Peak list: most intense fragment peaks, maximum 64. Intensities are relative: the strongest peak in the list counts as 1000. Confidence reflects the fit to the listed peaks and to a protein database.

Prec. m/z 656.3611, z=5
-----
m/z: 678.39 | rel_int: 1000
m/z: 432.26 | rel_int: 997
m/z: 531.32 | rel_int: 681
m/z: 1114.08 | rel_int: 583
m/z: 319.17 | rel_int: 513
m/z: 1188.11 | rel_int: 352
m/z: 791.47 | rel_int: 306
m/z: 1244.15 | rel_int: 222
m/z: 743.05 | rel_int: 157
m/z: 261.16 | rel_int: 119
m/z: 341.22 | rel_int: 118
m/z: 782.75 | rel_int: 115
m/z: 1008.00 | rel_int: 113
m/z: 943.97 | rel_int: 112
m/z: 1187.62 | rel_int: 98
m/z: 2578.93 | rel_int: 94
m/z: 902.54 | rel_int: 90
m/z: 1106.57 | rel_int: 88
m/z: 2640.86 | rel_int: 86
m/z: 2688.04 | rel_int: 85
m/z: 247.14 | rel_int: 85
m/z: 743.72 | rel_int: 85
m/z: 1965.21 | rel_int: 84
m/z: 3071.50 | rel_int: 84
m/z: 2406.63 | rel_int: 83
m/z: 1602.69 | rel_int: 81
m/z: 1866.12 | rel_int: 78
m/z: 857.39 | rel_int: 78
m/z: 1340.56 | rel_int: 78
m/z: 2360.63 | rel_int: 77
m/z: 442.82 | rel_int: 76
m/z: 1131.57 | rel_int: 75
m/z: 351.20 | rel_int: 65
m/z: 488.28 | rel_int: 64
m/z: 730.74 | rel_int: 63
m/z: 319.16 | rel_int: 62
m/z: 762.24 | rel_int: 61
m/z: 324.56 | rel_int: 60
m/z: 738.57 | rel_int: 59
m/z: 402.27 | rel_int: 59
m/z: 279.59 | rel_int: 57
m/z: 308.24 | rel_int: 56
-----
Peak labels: 678.39 y6, 432.26 y4, 531.32 y5, 1114.08 b20++, 319.17 y3, 791.47 y7, 1244.15 b22++, 743.05 b20+++, 261.16 int(FL), 341.22 b3, 1187.62 b21++, 247.14 int(FV), 488.28 b4
Top hit: IVQFQSKPN[+0.9840]TILLPHHADADFLLFVLSGR [0.75] or IVQFQ[+0.9840]SKPNTILLPHHADADFLLFVLSGR [0.10]
The site of the modification is ambiguous.
Observed mass: 3276.769 Da

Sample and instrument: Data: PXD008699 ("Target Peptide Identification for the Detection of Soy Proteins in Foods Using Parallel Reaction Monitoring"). Sample origin: Glycine max. Sample details: material: seed (soy ingredient); extract: Tris-HCl urea DTT PVPP buffer, tryptic digest. Digestion enzyme: trypsin. Fragmentation by HCD; spectra measured on Q Exactive.